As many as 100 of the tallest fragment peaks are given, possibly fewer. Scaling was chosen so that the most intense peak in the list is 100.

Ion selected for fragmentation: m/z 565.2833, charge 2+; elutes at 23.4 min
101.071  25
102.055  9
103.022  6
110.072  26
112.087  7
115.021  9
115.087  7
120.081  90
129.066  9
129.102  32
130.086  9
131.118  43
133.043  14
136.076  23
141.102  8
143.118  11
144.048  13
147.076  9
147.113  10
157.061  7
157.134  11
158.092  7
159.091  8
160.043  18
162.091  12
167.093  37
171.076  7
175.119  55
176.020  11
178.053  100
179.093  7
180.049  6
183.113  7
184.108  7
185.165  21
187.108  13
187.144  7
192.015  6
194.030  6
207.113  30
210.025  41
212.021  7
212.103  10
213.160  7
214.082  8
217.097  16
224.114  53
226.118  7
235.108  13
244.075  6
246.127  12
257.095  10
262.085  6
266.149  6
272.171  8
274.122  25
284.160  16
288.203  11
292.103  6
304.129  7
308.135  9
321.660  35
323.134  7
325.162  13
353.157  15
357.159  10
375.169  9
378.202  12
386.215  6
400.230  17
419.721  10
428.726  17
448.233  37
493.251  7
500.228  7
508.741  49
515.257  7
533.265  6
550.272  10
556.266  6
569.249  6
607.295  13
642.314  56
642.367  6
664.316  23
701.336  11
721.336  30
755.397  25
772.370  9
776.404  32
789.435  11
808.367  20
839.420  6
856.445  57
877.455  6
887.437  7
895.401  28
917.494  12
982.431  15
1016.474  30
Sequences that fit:
1. IC[+57.0215]TLH[+57.0215]C[+57.0215]IR, strong, 90%
Modifications: carbamidomethylation on C2, carbamidomethylation on H5 and carbamidomethylation on C6
Calculated monoisotopic mass: 1128.5532 Da
Precursor error: -1.0 ppm
Intensity explained: 31%
Cleavages seen: 7 of 7
Identified fragments: 175.119 y1, 288.203 y2, 448.233 y3, 642.314 y4, 321.660 y4++, 755.397 y5, 378.202 y5++, 856.445 y6, 428.726 y6++, 1016.474 y7, 508.741 y7++, 274.122 b2, 375.169 b3, 158.092 y1-NH3, 839.420 y6-NH3, 419.721 y6-H2O++, 500.228 y7-NH3++, 357.159 b3-H2O, 246.127 a2, 569.249 int C[+57.0215]TLH[+57.0215], 110.072 H immonium, 112.087 R-NH3 immonium, 133.043 C(cam) immonium

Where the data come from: The sample was taken from Macrostomum lignano. Recorded for this sample: strain: DV1; material: adhesive footprints. Digestion of the proteins employed trypsin. Instrument used: Q Exactive. Fragmentation used: HCD.